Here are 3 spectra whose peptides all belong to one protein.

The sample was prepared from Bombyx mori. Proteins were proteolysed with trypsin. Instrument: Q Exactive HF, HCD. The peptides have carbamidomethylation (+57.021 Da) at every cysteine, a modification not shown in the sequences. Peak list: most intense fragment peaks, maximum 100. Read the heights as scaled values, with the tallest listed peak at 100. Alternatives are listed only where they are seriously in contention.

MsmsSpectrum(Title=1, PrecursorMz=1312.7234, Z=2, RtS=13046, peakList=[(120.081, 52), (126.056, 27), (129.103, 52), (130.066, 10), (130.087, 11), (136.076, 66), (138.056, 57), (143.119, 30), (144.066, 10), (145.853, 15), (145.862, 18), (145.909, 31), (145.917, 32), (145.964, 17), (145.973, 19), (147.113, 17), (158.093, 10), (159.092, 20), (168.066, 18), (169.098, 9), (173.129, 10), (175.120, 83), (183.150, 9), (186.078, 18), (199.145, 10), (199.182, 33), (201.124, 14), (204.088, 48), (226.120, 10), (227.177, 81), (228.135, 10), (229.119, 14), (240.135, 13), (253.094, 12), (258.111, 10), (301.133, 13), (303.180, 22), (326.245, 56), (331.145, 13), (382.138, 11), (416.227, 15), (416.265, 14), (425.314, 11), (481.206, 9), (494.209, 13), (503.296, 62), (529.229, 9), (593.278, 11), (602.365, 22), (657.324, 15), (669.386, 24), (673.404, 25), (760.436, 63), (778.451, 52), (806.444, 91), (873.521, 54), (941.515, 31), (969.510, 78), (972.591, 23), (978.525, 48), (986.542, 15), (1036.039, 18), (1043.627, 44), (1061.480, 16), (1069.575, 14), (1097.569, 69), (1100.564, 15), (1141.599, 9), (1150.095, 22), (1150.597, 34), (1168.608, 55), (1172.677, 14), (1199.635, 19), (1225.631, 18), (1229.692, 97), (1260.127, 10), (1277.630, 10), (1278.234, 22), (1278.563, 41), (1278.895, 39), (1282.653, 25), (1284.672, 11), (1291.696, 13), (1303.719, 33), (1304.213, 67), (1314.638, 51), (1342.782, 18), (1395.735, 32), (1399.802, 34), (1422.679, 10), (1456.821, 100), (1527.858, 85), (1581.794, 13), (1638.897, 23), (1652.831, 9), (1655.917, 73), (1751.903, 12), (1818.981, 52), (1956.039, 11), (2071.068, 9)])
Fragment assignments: [(175.120, "y1"), (303.180, "y2"), (416.265, "y3"), (503.296, "y4"), (602.365, "y5"), (673.404, "y6"), (760.436, "y7"), (873.521, "y8"), (972.591, "y9"), (1043.627, "y10"), (1172.677, "y11"), (1229.692, "y12"), (1342.782, "y13"), (1399.802, "y14"), (1456.821, "y15"), (1527.858, "y16"), (1655.917, "y17"), (1818.981, "y18"), (1956.039, "y19"), (978.525, "y19++"), (2071.068, "y20"), (1036.039, "y20++"), (1100.564, "y21++"), (1150.095, "y22++"), (1199.635, "y23++"), (227.177, "b2"), (326.245, "b3"), (425.314, "b4"), (669.386, "b6"), (806.444, "b7"), (969.510, "b8"), (1097.569, "b9"), (1168.608, "b10"), (1225.631, "b11"), (1282.653, "b12"), (1395.735, "b13"), (1581.794, "b15"), (1652.831, "b16"), (1751.903, "b17"), (158.093, "y1-NH3"), (1638.897, "y17-NH3"), (1150.597, "b10-H2O"), (199.182, "a2"), (778.451, "a7"), (941.515, "a8"), (1069.575, "a9"), (1303.719, "parent-H2O++"), (173.129, "int(LS-CO)"), (199.145, "int(VV)"), (201.124, "int(LS)"), (228.135, "int(GGI)"), (229.119, "int(VE)"), (253.094, "int(DH)"), (258.111, "int(GEA)"), (301.133, "int(HY)"), (382.138, "int(EDH)"), (481.206, "int(VEDH)"), (136.076, "imm(Y)"), (1304.213, "parent-H2O++ iso1")]
Possible identities:
  ILVVEDHYQAGGIGEAVLSAVSLQR: almost certain

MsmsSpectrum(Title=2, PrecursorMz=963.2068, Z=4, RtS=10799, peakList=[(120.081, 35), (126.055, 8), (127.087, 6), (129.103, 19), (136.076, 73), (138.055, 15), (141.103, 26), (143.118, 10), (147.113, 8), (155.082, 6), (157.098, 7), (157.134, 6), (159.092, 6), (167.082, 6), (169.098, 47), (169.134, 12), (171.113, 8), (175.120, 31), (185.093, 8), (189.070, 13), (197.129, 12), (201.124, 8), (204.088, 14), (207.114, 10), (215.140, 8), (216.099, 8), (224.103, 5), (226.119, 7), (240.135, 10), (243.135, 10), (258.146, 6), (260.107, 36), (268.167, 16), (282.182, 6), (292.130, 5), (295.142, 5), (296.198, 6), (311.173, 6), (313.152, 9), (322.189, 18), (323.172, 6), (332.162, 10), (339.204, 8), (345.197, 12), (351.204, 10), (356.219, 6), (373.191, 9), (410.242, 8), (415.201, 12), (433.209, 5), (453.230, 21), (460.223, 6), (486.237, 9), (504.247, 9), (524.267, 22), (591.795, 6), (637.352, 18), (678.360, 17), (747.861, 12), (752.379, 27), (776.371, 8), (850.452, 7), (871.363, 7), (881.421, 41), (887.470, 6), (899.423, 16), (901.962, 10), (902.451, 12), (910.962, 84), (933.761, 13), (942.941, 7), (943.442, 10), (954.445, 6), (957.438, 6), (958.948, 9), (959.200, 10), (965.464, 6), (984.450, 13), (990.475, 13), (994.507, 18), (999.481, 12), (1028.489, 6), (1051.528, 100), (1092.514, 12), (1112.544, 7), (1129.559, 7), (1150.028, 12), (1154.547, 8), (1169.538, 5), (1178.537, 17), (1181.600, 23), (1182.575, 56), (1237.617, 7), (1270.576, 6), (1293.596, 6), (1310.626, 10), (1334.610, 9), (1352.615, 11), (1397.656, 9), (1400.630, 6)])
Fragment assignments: [(175.120, "y1"), (322.189, "y2"), (453.230, "y3"), (524.267, "y4"), (637.352, "y5"), (752.379, "y6"), (881.421, "y7"), (994.507, "y8"), (1051.528, "y9"), (1182.575, "y10"), (1310.626, "y11"), (1397.656, "y12"), (747.861, "y13++"), (776.371, "y14++"), (189.070, "b2"), (260.107, "b3"), (373.191, "b4"), (460.223, "b5"), (902.451, "b9"), (899.423, "b18++"), (942.941, "b19++"), (999.481, "b20++"), (1092.514, "b22++"), (1150.028, "b23++"), (1178.537, "b24++"), (1270.576, "b26++"), (1334.610, "b27++"), (1293.596, "y11-NH3"), (1112.544, "b11-NH3"), (990.475, "b20-H2O++"), (1169.538, "b24-H2O++"), (345.197, "a4"), (958.948, "parent-NH3++++"), (127.087, "int(GP-CO)"), (129.103, "int(GV-CO)"), (143.118, "int(IG-CO)"), (155.082, "int(GP)"), (157.098, "int(GV)"), (167.082, "int(PS-H2O)"), (171.113, "int(IG)"), (185.093, "int(PS)"), (201.124, "int(IS)"), (215.140, "int(LE-CO)"), (216.099, "int(SQ)"), (240.135, "int(SIG-H2O)"), (243.135, "int(LE)"), (258.146, "int(SIG)"), (295.142, "int(PSQ-H2O)"), (313.152, "int(PSQ)"), (120.081, "imm(F)"), (943.442, "b19++ iso1"), (959.200, "parent-NH3++++ iso1")]
Possible identities:
  MGAISQSNINLAGSHCGVSIGEDGPSQMGLEDLAMFR: almost certain

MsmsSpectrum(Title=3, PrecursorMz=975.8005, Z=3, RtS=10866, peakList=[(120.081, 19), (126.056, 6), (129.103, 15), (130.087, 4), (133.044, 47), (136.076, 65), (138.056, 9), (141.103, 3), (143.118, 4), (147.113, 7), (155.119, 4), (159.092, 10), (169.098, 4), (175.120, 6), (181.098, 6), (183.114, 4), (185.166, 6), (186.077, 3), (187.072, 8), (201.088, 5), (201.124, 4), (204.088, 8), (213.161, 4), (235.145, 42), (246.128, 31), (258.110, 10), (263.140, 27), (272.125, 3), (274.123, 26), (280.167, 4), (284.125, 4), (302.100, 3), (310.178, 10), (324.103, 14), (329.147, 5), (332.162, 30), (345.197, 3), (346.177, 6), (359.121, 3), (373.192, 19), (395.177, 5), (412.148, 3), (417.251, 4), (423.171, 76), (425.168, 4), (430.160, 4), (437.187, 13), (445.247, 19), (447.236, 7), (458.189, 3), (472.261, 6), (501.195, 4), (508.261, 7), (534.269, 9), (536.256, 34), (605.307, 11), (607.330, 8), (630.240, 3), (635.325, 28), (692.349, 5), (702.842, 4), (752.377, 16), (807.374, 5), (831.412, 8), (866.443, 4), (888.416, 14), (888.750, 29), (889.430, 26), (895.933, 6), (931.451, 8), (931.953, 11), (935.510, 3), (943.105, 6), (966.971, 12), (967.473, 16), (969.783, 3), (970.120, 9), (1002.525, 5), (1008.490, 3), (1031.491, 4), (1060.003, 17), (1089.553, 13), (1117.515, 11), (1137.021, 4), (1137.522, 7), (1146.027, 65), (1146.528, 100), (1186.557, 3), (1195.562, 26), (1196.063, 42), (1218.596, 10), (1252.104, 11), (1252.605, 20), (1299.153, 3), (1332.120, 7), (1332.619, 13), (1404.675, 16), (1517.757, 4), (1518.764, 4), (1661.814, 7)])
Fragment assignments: [(147.113, "y1"), (310.178, "y2"), (447.236, "y3"), (534.269, "y4"), (605.307, "y5"), (752.377, "y6"), (889.430, "y7"), (1002.525, "y8"), (1089.553, "y9"), (1218.596, "y10"), (1404.675, "y11"), (702.842, "y11++"), (1517.757, "y12"), (1661.814, "y14"), (831.412, "y14++"), (895.933, "y15++"), (931.451, "y16++"), (966.971, "y17++"), (1031.491, "y18++"), (1060.003, "y19++"), (1117.515, "y20++"), (1146.027, "y21++"), (1195.562, "y22++"), (1252.104, "y23++"), (1332.120, "y24++"), (888.416, "y24+++"), (263.140, "b2"), (423.171, "b3"), (536.256, "b4"), (635.325, "b5"), (692.349, "b6"), (807.374, "b7"), (129.103, "y1-H2O"), (130.087, "y1-NH3"), (1137.021, "y21-H2O++"), (1137.522, "y21-NH3++"), (1186.557, "y22-H2O++"), (235.145, "a2"), (395.177, "a3"), (508.261, "a4"), (607.330, "a5"), (969.783, "parent-H2O+++"), (970.120, "parent-NH3+++"), (183.114, "int(SI-H2O)"), (185.166, "int(LV-CO)"), (187.072, "int(GE)"), (201.088, "int(EA)"), (201.124, "int(SI)"), (213.161, "int(LV)"), (246.128, "int(CL-CO)"), (258.110, "int(GEA)"), (272.125, "int(VGD)"), (274.123, "int(CL)"), (302.100, "int(DGE)"), (324.103, "int(YC)"), (329.147, "int(VGDG)"), (359.121, "int(GDGE)"), (373.192, "int(CLV)"), (437.187, "int(YCL)"), (120.081, "imm(F)"), (133.044, "imm(C(cam))"), (136.076, "imm(Y)"), (159.092, "imm(W)"), (888.750, "y24+++ iso1"), (931.953, "y16++ iso1"), (967.473, "y17++ iso1"), (1146.528, "y21++ iso1"), (1196.063, "y22++ iso1"), (1252.605, "y23++ iso1"), (1332.619, "y24++ iso1"), (1518.764, "y12 iso1")]
Possible identities:
  VYCLVGDGEAAEGSIWESLHFASHYK: almost certain

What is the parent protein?
transketolase (692848, Q2F645).

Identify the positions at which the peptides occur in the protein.
VYCLVGDGEAAEGSIWESLHFASHYK (146-171), MGAISQSNINLAGSHCGVSIGEDGPSQMGLEDLAMFR (402-438), ILVVEDHYQAGGIGEAVLSAVSLQR (556-580).

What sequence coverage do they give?
88 of 622 residues; coverage 14%.